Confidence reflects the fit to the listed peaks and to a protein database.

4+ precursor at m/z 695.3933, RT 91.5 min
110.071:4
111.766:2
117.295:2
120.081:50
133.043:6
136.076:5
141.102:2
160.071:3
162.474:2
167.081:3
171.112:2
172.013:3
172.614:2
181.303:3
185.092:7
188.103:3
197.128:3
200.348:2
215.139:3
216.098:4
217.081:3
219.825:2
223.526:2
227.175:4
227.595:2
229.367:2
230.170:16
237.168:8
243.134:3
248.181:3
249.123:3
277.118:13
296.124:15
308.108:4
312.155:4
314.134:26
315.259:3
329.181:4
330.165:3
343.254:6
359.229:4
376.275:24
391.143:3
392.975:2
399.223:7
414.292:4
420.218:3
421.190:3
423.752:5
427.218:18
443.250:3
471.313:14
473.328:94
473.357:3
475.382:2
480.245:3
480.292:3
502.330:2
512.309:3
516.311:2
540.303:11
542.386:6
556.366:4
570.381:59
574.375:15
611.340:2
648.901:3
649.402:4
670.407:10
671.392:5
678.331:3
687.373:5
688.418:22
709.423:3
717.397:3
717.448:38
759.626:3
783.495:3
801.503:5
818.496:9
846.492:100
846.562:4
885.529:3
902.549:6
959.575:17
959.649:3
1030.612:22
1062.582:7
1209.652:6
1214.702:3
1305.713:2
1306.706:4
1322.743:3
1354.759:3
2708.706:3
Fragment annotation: imm. F (120.081), imm. C(cam) (133.043), internal-PS-18 (167.081), internal-PS (185.092), internal-NT-28 (188.103), internal-TL-18 (197.128), internal-TL (215.139), internal-NT (216.098), internal-SE (217.081), internal-IL (227.175), intact tag (230.170), y2^2 (237.168), internal-EI (243.134), internal-FE-28 (249.123), internal-FE (277.118), internal-PSE-18 (296.124), internal-FC(cam) (308.108), internal-SEI-18 (312.155), internal-PSE (314.134), a1 (315.259), internal-TLN (329.181), internal-SEI (330.165), b1 (343.254), y1 (376.275), b2 (414.292), internal-LFC(cam) (421.190), internal-PSEI (427.218), internal-SEIL (443.250), b3 (471.313), y2 (473.328), internal-PSEIL (540.303), a4 (542.386), y3-18 (556.366), b4 (570.381), y3 (574.375), y4-18 (670.407), y4-17 (671.392), internal-PSEILF (687.373), y4 (688.418), b5 (717.448), y5-18 (783.495), y5 (801.503), a6 (818.496), b6 (846.492), y6-17 (885.529), y6 (902.549), b7 (959.575), b8 (1030.612), y7 (1062.582), y8 (1209.652), b10 (1214.702), y9-17 (1305.713), y9-17 isotope (1306.706), y9 (1322.743)
Rank 1: (tmt)-IAGVFEIAPSEILFC(cam)TLNTPK(tmt) (0.99)
Elemental formula: C123[13C]8H210N26[15N]2O35S | Monoisotopic mass: 2777.5443 Da | Error: -0.1 ppm | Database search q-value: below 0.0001 | Source protein: PDZ domain-containing protein GIPC2 (Gipc2, Q9Z2H7)

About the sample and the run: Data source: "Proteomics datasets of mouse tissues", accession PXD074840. The sample is from Mus musculus. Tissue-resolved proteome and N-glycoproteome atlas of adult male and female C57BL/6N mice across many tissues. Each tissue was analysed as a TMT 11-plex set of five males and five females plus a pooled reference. Conditions of this sample: strain: C57BL/6N; sex: male and female mixed in TMT set. Proteins were subjected to digestion with trypsin. The instrument in this experiment was Orbitrap Exploris 240; ions were fragmented by HCD.